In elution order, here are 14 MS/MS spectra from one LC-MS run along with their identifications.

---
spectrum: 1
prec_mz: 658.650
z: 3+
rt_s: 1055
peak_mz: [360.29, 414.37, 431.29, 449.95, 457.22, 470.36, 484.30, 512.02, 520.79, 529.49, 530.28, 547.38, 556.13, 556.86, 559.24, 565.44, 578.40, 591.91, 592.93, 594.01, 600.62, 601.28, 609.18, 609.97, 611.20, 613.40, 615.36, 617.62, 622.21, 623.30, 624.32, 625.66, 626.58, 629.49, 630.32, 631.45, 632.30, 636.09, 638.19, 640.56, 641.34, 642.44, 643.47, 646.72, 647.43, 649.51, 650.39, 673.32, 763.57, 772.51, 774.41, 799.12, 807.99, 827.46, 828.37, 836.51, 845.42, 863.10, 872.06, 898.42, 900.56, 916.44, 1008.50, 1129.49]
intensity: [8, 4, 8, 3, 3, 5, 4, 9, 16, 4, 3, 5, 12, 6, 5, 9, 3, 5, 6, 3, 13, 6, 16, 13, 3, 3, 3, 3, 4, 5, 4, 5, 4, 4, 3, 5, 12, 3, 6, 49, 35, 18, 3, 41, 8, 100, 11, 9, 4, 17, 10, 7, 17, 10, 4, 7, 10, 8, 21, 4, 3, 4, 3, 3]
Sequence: RNDAPSQSTTAATNQAGAGR (99%)
Matched intensity: 27%
Peak labels:
360.29: y4
431.29: y5
559.24: y6
673.32: y7
774.41: y8
845.42: y9
916.44: y10
457.22: b4
1129.49: b11
565.44: b11++
600.62: b12++
772.51: b15++
807.99: b16++
836.51: b17++
872.06: b18++
623.30: b6-H2O
520.79: b10-H2O++
827.46: y9-H2O or b17-H2O++

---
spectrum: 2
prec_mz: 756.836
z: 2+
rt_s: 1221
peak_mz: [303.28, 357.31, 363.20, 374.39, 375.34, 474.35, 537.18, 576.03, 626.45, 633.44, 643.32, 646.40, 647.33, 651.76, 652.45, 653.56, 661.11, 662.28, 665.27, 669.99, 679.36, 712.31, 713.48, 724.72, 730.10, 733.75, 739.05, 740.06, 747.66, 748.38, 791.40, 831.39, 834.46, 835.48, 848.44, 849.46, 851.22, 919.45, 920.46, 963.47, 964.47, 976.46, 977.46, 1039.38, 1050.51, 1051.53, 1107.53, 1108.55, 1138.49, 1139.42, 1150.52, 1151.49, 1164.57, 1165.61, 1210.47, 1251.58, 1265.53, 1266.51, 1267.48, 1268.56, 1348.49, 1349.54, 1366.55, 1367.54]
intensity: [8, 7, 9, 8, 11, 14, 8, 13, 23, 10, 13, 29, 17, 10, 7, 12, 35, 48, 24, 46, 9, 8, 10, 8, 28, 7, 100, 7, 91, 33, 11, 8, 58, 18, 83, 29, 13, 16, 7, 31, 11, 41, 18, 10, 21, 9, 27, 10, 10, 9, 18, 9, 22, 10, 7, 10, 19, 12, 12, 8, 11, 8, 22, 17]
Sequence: SSSSGGSESTGDVEVK (99%)
Matched intensity: 43%
Peak labels:
375.34: y3
474.35: y4
646.40: y6
834.46: y8
963.47: y9
1050.51: y10
1107.53: y11
1164.57: y12
1251.58: y13
626.45: y13++
669.99: y14++
713.48: y15++
679.36: b8
1039.38: b12
1138.49: b13
1366.55: b15
357.31: y3-H2O
1348.49: b15-H2O
747.66: p-H2O++
835.48: y8 M+1
964.47: y9 M+1
1051.53: y10 M+1
1108.55: y11 M+1
1139.42: b13 M+1
1165.61: y12 M+1
1349.54: b15-H2O M+1
1367.54: b15 M+1

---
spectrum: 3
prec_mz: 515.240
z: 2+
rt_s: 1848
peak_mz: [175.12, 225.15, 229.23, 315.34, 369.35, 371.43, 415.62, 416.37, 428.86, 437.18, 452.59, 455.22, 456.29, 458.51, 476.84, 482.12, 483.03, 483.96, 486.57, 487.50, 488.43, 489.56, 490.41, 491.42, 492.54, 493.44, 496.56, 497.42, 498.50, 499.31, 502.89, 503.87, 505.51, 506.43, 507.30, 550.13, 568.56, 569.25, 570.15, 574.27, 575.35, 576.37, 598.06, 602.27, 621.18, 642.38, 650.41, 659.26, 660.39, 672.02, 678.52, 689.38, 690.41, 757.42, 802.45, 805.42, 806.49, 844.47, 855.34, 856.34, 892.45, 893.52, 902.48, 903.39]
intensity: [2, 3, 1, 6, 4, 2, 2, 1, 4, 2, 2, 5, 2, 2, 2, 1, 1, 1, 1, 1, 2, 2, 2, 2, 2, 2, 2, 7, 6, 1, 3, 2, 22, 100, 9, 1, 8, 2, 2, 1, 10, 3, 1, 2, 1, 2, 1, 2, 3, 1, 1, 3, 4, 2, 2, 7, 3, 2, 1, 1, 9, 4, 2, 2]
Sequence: HSDDGFPVR (99%)
Matched intensity: 52%
Peak labels:
575.35: y5
690.41: y6
805.42: y7
892.45: y8
225.15: b2
455.22: b4
659.26: b6
437.18: b4-H2O
506.43: p-H2O++
456.29: b4 M+1
576.37: y5 M+1
806.49: y7 M+1
893.52: y8 M+1

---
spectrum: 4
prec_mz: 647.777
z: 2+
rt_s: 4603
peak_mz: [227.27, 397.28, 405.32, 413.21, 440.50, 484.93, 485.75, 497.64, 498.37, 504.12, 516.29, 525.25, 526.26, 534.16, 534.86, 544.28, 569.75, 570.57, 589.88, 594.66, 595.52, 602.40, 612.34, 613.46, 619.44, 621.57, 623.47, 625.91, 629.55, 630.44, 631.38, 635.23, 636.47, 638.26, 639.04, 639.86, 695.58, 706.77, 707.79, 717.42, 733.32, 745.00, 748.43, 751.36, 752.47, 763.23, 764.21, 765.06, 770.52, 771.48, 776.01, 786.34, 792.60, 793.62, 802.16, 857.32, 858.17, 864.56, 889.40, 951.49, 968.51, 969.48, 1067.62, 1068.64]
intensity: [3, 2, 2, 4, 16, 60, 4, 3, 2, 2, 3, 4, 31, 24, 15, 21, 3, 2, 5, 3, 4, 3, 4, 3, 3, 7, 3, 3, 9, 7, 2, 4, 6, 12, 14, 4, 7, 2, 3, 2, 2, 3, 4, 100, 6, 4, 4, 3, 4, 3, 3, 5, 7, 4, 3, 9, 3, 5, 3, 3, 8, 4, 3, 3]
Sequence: DVESLPESNSSM (90%)
Matched intensity: 39%
Peak labels:
525.25: y5
751.36: y7
951.49: y9
544.28: b5
770.52: b7
857.32: b8
733.32: y7-H2O
413.21: b4-H2O
526.26: b5-H2O
516.29: a5
639.04: p-H2O++
858.17: b8 M+1

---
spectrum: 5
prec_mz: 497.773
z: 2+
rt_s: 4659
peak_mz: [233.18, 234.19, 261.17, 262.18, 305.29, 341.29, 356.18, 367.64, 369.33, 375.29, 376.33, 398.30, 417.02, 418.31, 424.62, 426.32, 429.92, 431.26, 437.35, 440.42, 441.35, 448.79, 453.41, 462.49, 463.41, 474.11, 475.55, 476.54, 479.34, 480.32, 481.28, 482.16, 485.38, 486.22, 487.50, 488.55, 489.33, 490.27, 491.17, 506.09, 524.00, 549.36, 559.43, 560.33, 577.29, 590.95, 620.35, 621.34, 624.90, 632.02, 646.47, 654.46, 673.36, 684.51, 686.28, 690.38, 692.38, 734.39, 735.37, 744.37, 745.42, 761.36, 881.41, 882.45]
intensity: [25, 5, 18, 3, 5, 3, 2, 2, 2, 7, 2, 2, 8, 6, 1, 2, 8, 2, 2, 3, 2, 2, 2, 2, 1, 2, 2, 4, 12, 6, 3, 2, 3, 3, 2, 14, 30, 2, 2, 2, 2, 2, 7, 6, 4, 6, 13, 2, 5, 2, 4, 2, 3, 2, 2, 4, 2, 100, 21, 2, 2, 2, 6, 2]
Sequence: LFNMALASK (99%)
Matched intensity: 66%
Peak labels:
234.19: y2
305.29: y3
418.31: y4
489.33: y5
620.35: y6
734.39: y7
881.41: y8
261.17: b2
375.29: b3
577.29: b5
690.38: b6
761.36: b7
673.36: b6-NH3
233.18: a2
488.55: p-H2O++
376.33: b3 M+1
490.27: y5 M+1
621.34: y6 M+1
735.37: y7 M+1
882.45: y8 M+1

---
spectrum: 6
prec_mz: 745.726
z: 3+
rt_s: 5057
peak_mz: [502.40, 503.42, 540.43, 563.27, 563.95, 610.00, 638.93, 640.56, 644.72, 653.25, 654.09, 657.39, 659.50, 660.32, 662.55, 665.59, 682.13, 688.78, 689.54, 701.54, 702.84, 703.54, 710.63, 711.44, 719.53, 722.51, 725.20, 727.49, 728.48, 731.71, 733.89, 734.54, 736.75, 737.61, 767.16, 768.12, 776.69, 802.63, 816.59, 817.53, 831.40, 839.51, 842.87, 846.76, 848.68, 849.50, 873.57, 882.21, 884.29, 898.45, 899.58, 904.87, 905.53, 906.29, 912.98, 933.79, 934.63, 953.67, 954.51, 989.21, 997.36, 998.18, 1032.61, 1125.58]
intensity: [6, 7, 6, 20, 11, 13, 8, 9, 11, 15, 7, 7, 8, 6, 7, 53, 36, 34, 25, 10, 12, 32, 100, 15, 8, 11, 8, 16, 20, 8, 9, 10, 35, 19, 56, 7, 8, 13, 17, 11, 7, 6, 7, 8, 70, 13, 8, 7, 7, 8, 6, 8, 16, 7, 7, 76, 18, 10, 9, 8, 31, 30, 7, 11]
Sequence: GAIQGLYLGGSGAHPGGGVLGSPGR (90%)
Matched intensity: 49%
Peak labels:
953.67: y11
610.00: y14++
653.25: y15++
682.13: y16++
710.63: y17++
767.16: y18++
848.68: y19++
904.87: y20++
933.79: y21++
997.36: y22++
665.59: y22+++
540.43: b6
873.57: b9
882.21: b20++
703.54: b7 or y23+++
816.59: b8 or b19-H2O++

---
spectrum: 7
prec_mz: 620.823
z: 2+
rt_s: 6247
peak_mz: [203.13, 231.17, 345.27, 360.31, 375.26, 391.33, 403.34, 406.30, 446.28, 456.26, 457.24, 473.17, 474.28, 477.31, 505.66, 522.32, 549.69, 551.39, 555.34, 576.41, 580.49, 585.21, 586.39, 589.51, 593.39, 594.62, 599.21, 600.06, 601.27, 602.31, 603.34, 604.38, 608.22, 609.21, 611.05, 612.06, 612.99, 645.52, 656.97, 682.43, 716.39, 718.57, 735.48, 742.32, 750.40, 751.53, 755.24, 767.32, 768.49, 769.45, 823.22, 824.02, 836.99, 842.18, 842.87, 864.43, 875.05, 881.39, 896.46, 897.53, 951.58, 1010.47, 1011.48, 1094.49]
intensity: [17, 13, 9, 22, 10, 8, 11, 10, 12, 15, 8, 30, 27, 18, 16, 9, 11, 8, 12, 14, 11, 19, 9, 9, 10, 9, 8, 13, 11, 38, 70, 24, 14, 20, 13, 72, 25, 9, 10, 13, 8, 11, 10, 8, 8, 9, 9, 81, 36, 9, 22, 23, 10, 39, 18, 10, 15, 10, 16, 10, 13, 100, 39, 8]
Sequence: MVNEFFLNVK (99%)
Matched intensity: 48%
Peak labels:
360.31: y3
473.17: y4
767.32: y6
896.46: y7
1010.47: y8
555.34: y9++
231.17: b2
345.27: b3
881.39: b7
1094.49: b9
864.43: b7-NH3
203.13: a2
446.28: a4
456.26: b4-H2O or y4-NH3
603.34: b5-H2O or y5-NH3
612.06: p-H2O++
768.49: y6 M+1
897.53: y7 M+1
1011.48: y8 M+1

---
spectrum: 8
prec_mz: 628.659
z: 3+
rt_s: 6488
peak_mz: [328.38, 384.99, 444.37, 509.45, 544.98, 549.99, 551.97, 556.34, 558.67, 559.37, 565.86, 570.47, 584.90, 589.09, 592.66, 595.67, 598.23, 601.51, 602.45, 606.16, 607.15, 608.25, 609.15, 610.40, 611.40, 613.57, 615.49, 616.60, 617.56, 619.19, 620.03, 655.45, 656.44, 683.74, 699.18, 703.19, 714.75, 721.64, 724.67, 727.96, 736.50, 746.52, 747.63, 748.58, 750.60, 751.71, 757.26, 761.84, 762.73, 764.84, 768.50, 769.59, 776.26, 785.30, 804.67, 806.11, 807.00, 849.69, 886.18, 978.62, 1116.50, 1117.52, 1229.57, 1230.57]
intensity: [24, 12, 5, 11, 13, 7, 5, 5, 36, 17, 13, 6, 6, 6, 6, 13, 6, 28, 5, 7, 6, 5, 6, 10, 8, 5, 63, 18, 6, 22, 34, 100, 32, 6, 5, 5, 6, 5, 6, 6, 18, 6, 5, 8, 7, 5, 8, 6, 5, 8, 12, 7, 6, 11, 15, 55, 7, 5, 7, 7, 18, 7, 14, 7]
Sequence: LC(+57.02)DELRDDVLPNLGVR (99%)
Matched intensity: 50%
Peak labels:
444.37: y4
655.45: y6
328.38: y6++
768.50: y7
384.99: y7++
748.58: y13++
886.18: y15++
509.45: b8++
1116.50: b9
558.67: b9++
1229.57: b10
615.49: b10++
806.11: y14++ or b14++
656.44: y6 M+1
769.59: y7 M+1
1117.52: b9 M+1
1230.57: b10 M+1

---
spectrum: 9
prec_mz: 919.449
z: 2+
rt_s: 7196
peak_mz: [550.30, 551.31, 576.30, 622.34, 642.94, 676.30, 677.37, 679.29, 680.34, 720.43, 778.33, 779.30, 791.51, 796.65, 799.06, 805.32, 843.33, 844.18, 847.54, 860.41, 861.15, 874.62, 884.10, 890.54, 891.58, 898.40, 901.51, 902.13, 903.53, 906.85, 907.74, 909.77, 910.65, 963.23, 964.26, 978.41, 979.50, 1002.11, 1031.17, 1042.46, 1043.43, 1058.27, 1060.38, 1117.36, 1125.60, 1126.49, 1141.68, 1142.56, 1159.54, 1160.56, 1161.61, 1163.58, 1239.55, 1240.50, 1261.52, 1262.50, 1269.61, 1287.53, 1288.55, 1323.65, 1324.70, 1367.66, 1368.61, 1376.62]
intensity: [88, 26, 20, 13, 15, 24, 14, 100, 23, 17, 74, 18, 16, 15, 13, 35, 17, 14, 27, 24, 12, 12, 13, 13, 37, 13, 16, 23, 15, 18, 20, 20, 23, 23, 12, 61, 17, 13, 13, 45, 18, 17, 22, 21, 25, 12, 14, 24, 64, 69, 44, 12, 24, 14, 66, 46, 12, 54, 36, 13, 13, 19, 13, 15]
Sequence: DILEQNFSIVGDDGTSK (90%)
Matched intensity: 38%
Peak labels:
622.34: y6
679.29: y7
778.33: y8
891.58: y9
978.41: y10
1125.60: y11
1239.55: y12
1367.66: y13
805.32: y15++
860.41: b7
1159.54: b10
843.33: b7-NH3
1142.56: b10-NH3
910.65: p-H2O++
680.34: y7 M+1
779.30: y8 M+1
979.50: y10 M+1
1126.49: y11 M+1
1240.50: y12 M+1
1368.61: y13 M+1

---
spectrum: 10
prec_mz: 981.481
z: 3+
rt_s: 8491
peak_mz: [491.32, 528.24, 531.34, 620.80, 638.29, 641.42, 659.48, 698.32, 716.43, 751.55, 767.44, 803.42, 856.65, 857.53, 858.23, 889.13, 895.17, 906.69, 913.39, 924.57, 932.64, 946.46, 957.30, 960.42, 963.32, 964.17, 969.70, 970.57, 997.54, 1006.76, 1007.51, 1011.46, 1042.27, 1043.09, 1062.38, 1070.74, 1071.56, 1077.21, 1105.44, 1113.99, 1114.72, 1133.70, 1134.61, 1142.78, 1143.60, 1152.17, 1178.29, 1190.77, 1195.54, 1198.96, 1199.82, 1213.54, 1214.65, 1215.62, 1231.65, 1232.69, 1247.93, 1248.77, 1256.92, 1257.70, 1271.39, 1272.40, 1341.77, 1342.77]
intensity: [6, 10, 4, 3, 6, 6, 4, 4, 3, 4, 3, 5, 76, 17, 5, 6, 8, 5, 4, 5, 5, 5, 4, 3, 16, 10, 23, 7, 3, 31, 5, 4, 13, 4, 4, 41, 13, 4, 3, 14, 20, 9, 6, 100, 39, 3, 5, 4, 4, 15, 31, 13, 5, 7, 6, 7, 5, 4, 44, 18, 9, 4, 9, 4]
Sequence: EMGLDLGSGASNVPINFTKDEINMYVK (99%)
Matched intensity: 57%
Peak labels:
767.44: y6
1011.46: y8
856.65: y14++
963.32: y16++
1006.76: y17++
1042.27: y18++
1070.74: y19++
1113.99: y20++
1142.78: y21++
1198.96: y22++
1256.92: y23++
1341.77: y25++
895.17: y25+++
659.48: b6
716.43: b7
803.42: b8
1231.65: b13
1133.70: y21-H2O++
528.24: b5-H2O
698.32: b7-H2O
913.39: b10-H2O
1213.54: b13-H2O
1214.65: b13-H2O M+1

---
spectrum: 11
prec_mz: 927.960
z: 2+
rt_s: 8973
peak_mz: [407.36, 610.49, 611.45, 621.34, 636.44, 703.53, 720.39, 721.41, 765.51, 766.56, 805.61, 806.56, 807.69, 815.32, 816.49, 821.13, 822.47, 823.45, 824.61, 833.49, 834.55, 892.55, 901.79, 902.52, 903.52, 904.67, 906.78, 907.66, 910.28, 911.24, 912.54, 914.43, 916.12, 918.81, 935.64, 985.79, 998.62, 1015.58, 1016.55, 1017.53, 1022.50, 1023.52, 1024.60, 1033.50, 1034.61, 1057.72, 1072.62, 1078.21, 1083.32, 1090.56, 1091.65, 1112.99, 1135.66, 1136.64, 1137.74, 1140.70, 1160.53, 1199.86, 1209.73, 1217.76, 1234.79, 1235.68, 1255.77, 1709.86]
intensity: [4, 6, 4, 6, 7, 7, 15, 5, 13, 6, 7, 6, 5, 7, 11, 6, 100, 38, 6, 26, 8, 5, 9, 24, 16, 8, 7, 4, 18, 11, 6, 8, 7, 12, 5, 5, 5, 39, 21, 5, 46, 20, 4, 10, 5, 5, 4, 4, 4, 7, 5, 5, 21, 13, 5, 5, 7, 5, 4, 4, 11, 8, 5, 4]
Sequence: DVNEYVLSIGENDLFK (99%)
Matched intensity: 70%
Peak labels:
407.36: y3
636.44: y5
765.51: y6
822.47: y7
935.64: y8
1022.50: y9
1135.66: y10
1234.79: y11
821.13: y14++
621.34: b5
720.39: b6
833.49: b7
1033.50: b9
1090.56: b10
1217.76: y11-NH3
815.32: b7-H2O
816.49: b7-NH3
902.52: b8-H2O
1015.58: b9-H2O
1072.62: b10-H2O
892.55: a8
918.81: p-H2O++
721.41: b6 M+1
766.56: y6 M+1
823.45: y7 M+1
834.55: b7 M+1
903.52: b8-H2O M+1
1023.52: y9 M+1
1034.61: b9 M+1
1091.65: b10 M+1
1136.64: y10 M+1
1235.68: y11 M+1

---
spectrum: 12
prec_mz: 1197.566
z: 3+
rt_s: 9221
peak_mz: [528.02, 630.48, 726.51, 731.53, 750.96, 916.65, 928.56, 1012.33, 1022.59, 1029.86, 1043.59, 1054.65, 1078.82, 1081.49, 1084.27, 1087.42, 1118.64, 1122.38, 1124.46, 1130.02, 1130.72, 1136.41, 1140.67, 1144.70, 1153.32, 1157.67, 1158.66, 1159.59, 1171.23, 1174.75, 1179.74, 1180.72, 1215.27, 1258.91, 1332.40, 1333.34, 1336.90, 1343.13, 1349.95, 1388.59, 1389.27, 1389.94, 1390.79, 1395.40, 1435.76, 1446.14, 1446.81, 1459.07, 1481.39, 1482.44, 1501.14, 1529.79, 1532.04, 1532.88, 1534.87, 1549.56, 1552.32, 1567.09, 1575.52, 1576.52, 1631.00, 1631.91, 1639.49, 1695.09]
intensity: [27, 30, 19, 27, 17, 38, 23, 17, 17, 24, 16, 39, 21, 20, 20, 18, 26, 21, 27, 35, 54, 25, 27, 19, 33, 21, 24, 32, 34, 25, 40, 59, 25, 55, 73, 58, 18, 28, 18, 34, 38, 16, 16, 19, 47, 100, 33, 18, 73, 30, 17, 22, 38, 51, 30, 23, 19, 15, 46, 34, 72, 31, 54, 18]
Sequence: NAQQSTANLFDDLDIISEDTESEPLLTPDDKR (90%)
Matched intensity: 37%
Peak labels:
731.53: y6
1054.65: y9
528.02: y9++
750.96: y13++
916.65: y16++
1029.86: y18++
1258.91: y22++
1332.40: y23++
1388.59: y24++
1446.14: y25++
1532.04: y27++
1575.52: y28++
1639.49: y29++
1159.59: y31+++
928.56: b9
1529.79: b28++
630.48: y5 or b6
1481.39: y26++ or b27++

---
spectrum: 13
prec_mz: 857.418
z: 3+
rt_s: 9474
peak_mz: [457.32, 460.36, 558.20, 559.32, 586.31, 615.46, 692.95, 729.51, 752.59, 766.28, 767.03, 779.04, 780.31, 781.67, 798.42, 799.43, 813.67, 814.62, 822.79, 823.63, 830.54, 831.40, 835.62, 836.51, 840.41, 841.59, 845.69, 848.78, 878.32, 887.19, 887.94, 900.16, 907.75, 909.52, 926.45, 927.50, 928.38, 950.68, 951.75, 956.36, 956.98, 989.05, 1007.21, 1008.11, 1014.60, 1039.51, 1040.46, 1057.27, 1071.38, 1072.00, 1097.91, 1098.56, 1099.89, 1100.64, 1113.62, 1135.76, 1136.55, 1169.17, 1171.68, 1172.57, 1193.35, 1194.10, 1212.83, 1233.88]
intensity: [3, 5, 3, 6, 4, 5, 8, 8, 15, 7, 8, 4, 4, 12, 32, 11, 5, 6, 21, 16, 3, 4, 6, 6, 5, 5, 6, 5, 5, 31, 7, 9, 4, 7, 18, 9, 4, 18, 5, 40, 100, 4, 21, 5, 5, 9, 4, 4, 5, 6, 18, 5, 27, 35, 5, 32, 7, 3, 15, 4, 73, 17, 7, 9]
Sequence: NADAGELTELVRDFLQPDEFYK (99%)
Matched intensity: 46%
Peak labels:
457.32: y3
586.31: y4
798.42: y6
926.45: y7
1039.51: y8
729.51: y11++
779.04: y12++
835.62: y13++
900.16: y14++
950.68: y15++
1007.21: y16++
1099.89: y18++
1135.76: y19++
1193.35: y20++
558.20: b6
1014.60: b10
1113.62: b11
692.95: b13++
822.79: b15++
887.19: b16++
1212.83: b21++
799.43: y6 M+1
927.50: y7 M+1
1040.46: y8 M+1

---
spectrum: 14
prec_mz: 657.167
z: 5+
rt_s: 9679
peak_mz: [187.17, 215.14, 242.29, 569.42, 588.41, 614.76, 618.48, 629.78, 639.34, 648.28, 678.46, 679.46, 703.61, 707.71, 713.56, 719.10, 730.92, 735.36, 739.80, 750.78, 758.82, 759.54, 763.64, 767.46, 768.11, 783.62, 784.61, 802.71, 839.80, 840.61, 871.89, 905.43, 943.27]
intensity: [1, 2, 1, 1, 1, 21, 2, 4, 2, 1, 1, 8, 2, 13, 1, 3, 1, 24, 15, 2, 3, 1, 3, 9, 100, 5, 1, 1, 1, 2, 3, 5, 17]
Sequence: DVLQITPHEIKDTLIEMAYSLIEAGLIKK (90%)
Matched intensity: 20%
Peak labels:
629.78: y6
758.82: y7
871.89: y8
719.10: y13++
783.62: y14++
943.27: y25+++
215.14: b2
739.80: a7

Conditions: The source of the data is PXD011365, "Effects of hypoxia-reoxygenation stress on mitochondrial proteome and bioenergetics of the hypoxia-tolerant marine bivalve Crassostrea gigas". Taxonomy: Magallana gigas. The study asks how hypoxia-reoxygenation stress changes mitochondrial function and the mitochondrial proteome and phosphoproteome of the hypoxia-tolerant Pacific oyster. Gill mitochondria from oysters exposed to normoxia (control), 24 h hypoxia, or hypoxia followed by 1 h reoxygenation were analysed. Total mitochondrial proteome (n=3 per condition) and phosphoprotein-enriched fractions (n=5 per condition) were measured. The sample: material: gill mitochondria; extract: phosphoprotein-enriched mitochondrial proteins. Proteolysis was carried out with trypsin. Fragmentation technique: CID. Expect fragment mass errors of up to 0.5 m/z.